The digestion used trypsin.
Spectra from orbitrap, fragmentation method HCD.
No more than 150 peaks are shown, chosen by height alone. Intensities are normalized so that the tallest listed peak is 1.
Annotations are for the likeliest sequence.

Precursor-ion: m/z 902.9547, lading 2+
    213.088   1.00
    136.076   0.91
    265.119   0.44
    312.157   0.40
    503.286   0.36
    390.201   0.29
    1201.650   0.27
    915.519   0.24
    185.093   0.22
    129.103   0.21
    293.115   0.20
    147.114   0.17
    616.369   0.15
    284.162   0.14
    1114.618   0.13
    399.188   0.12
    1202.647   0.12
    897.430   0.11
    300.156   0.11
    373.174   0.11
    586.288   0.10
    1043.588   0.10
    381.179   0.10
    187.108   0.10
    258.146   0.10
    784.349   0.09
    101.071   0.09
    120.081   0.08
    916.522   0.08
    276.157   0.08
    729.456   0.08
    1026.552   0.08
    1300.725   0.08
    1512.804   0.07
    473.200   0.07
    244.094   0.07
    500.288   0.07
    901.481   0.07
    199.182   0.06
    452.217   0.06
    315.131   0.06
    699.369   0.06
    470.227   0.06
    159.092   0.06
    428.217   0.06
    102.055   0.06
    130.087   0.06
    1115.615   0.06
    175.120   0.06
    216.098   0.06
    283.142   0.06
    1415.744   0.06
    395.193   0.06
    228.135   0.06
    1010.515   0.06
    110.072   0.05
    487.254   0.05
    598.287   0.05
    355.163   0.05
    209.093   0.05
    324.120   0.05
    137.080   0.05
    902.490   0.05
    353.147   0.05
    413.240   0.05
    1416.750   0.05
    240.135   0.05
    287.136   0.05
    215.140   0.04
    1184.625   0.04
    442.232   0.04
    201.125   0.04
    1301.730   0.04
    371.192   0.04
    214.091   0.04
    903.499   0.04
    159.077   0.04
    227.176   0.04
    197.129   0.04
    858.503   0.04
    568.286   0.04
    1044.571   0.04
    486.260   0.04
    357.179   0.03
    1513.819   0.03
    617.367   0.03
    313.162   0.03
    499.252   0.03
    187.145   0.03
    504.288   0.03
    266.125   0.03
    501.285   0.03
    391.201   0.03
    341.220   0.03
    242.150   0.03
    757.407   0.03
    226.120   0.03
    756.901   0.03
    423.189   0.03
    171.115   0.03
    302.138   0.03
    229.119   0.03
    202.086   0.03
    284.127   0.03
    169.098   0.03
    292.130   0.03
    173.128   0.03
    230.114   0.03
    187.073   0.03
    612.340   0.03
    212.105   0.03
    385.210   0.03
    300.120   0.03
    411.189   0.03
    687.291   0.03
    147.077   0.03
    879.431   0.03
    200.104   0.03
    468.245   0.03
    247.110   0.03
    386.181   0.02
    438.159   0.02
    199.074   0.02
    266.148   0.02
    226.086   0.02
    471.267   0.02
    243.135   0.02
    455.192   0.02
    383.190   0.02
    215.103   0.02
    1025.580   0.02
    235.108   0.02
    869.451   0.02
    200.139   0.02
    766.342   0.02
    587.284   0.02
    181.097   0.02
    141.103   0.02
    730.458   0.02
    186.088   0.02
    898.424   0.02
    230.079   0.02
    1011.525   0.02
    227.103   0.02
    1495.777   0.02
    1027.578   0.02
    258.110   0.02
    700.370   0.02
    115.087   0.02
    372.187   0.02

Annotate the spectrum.
101.071 immonium Q, 102.055 immonium E, 129.103 y1-H2O, 130.087 y1-NH3, 136.076 immonium Y, 137.080 immonium Y 13C, 147.114 y1, 159.077 internal-SA, 169.098 internal-VS-H2O, 185.093 internal-PD-CO, 186.088 internal-QG, 187.073 internal-GE, 187.108 internal-VS, 199.182 internal-LI-CO, 200.104 internal-AQ, 200.139 internal-LN-CO, 209.093 internal-EP-H2O, 213.088 internal-PD, 214.091 internal-PD 13C, 215.103 internal-DV, 215.140 internal-EL-CO, 216.098 internal-NE-CO, 226.086 internal-NE-H2O, 227.103 internal-EP, 227.176 internal-LI, 228.135 internal-LN, 243.135 internal-EL, 244.094 internal-NE, 258.146 y2-H2O, 265.119 a2, 266.125 a2 13C, 276.157 y2, 284.127 internal-DVS-H2O, 287.136 internal-SAQ, 293.115 b2, 300.156 internal-GEL, 302.138 internal-DVS, 312.157 internal-PDV, 313.162 internal-PDV 13C, 315.131 internal-QGE, 341.220 internal-ILN, 357.179 internal-LNE, 372.187 y3-H2O, 373.174 y3-NH3, 390.201 y3, 391.201 y3 13C, 399.188 internal-PDVS, 413.240 internal-GELI, 428.217 internal-QGEL, 470.227 internal-PDVSA, 486.260 y4-NH3, 503.286 y4, 504.288 y4 13C, 598.287 internal-PDVSAQ, 616.369 y5, 617.367 y5 13C, 699.369 y13-H2O++, 729.456 y6, 730.458 y6 13C, 756.901 y14++, 757.407 y14++ 13C, 858.503 y7, 915.519 y8, 916.522 y8 13C, 1025.580 y9-H2O, 1026.552 y9-NH3, 1043.588 y9, 1114.618 y10, 1115.615 y10 13C, 1184.625 y11-NH3, 1201.650 y11, 1202.647 y11 13C, 1300.725 y12, 1301.730 y12 13C, 1415.744 y13, 1416.750 y13 13C, 1495.777 y14-NH3, 1512.804 y14, 1513.819 y14 13C

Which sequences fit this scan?
1. YEPDVSAQGELILNEK (near certain)